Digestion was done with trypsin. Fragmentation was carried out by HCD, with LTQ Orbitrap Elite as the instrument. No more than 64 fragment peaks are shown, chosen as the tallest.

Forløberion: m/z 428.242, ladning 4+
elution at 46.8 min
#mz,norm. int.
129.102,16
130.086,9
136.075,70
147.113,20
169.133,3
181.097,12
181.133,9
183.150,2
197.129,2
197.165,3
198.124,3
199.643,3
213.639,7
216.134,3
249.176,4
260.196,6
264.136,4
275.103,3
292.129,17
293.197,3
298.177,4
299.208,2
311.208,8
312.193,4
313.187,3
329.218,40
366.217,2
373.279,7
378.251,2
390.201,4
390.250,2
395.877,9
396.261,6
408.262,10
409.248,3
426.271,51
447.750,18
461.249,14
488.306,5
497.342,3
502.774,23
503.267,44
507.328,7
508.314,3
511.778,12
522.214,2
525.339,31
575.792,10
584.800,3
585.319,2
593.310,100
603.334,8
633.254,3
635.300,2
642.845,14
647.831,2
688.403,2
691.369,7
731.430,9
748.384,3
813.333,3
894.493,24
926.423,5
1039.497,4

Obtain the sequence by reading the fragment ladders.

The precursor m/z of 428.242 at charge 4+ translates to a neutral mass of 1708.939 Da.

The y series is read from the C-terminus and starts from water plus a proton (19.018):
y1 147.113: +128.095 = K
y2 260.196: +113.083 = L/I
y3 373.279: +113.083 = L/I
y4 488.306: +115.027 = D
y5 603.334: +115.028 = D
y6 731.430: +128.096 = K
y7 894.493: +163.063 = Y
Subtracting the last y ion from MH+: 815.45 = unidentified residues

The b ions, taken from the N-terminus, build up from a proton (1.007):
b2 216.134: +215.127 = maybe K + S; order not shown
b3 329.218: +113.084 = L/I
b4 426.271: +97.053 = P
b5 525.339: +99.068 = V
b6 688.403: +163.064 = Y

b 688.403 plus y 894.493 differs from the neutral mass plus two protons by 128.06 = Q

These singly charged ions give only part of the sequence: {215.127}LPVYQYKDDLLK. Each L may be isoleucine.

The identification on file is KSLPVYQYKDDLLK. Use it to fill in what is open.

KS accounts for the 215.127 gap (calc. 215.127).
The peptide's calculated mass is 1708.940 Da.

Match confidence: 0.99
Annotation: y(9)++ 593.310; Y immonium 136.075; b(4) 426.271; y(8)-NH3++ 503.267; b(3) 329.218; b(5) 525.339; y(7) 894.493; y(8)-H2O++ 502.774; y(1) 147.113; y(7)++ 447.750; internal YQ 292.129; y(1)-H2O 129.102; y(10)++ 642.845; y(11)+++ 461.249; y(8)++ 511.778; b(4)-H2O 408.262; y(1)-NH3 130.086; y(6) 731.430; y(9)+++ 395.877; y(5) 603.334; b(3)-H2O 311.208; y(11)++ 691.369; b(5)-H2O 507.328; y(3) 373.279; b(4)++ 213.639; y(2) 260.196; y(4) 488.306; internal SLP 298.177; b(3)-NH3 312.193; internal YQ-CO 264.136; b(4)-NH3 409.248; b(2) 216.134; b(5)-NH3 508.314; a(5) 497.342; b(2)-H2O 198.124; y(9)-NH3++ 584.800; internal PV-CO 169.133; internal PV 197.129; b(6) 688.403; y(5)-H2O 585.319; y(6)++ 366.217